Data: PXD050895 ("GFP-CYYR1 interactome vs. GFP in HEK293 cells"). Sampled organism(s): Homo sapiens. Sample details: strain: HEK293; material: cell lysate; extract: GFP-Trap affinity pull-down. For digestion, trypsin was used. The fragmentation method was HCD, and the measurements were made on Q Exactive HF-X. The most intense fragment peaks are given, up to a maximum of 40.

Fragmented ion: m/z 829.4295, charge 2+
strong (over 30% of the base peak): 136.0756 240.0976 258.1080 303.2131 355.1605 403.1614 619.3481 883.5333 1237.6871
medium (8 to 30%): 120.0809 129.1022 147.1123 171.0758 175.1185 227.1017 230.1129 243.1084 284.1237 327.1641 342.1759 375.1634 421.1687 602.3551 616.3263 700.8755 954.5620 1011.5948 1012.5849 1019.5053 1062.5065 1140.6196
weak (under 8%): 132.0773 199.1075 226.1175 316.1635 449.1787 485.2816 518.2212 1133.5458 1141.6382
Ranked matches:
1) [Acetyl]-AGSYPEGAPAILADKR (99%)
PTMs: acetylation on the N-terminus | Chemical formula: C73H116N20O24 | Theoretical neutral mass: 1656.8471 Da | Error: -1.6 ppm | Explained intensity: 81% | Bond coverage: 10 of 15 | Protein: tRNA N(3)-cytidine methyltransferase METTL2B (METTL2B, Q6P1Q9) | Protein positions: 2-17 | Species: Homo sapiens | Observed mass: 1656.844 Da | Order not shown by the fragments: A1-G2, P9-I11, L12-D14
Ions assigned: 136.0756: immonium Y, 171.0758: b2, 175.1185: y1, 199.1075: int. PE-28, 226.1175: int. GAP, 227.1017: int. PE, 230.1129: a3, 240.0976: b3-18, 258.1080: b3, 284.1237: int. PEG, 303.2131: y2, 355.1605: int. PEGA, 403.1614: b4-18, 421.1687: b4, 518.2212: b5, 602.3551: y5, 619.3481: y12^2, 700.8755: y13^2, 883.5333: y8, 954.5620: y9, 1011.5948: y10, 1140.6196: y11, 1237.6871: y12